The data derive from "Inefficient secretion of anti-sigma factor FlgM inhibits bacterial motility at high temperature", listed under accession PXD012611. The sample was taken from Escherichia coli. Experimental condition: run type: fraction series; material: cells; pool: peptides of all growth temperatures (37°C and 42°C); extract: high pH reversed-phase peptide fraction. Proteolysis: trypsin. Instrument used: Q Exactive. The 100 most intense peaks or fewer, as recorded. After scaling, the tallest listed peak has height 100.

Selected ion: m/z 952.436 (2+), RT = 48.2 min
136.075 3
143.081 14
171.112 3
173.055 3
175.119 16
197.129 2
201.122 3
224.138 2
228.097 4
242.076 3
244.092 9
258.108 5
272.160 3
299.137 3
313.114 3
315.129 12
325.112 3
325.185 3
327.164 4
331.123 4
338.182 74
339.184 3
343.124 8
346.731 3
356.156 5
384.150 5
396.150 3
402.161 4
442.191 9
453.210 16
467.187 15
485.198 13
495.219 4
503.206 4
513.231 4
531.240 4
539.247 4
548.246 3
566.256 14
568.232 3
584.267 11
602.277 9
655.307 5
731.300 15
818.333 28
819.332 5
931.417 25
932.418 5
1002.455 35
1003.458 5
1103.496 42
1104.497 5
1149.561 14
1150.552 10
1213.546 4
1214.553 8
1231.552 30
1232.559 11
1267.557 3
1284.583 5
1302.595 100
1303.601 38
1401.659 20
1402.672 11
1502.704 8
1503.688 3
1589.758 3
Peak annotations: y1+ (175.12); y2+ (338.18); y3+ (453.21); y4+ (568.23); y5+ (731.30); y6+ (818.33); y7+ (931.42); y8+ (1002.46); y9+ (1103.50); y10+ (1231.55); y11+ (1302.60); y12+ (1401.66); y13+ (1502.70); y14+ (1589.76); b2+ (143.08); b3+ (258.11); b4+ (315.13); b5+ (402.16); b6+ (503.21); b7+ (602.28); y10-H2O+ (1213.55); y11-H2O+ (1284.58); b5-H2O+ (384.15); b6-H2O+ (485.20); b7-H2O+ (584.27); b8-H2O+ (655.31); int(VA) (171.11); int(DG) (173.06); int(TV) (201.12); int(ADG) (244.09); int(TVA) (272.16); int(ADGS) (331.12); Imm-Y (136.08); y2+ M+1 (339.18); y6+ M+1 (819.33); y7+ M+1 (932.42); y8+ M+1 (1003.46); y9+ M+1 (1104.50); y10+ M+1 (1232.56); y11+ M+1 (1303.60); y12+ M+1 (1402.67)
Proposed peptides:
  AADGSTVAQTALSYDDYR - firm
PTMs: none; Molecular formula: C80H122N22O32; Calculated monoisotopic mass: 1902.8595 Da; Protein match: Sugar phosphatase YidA (yidA, P0A8Y5); Taxon: Escherichia coli; Observed mass: 1902.857 Da; Stretches of unproven order: none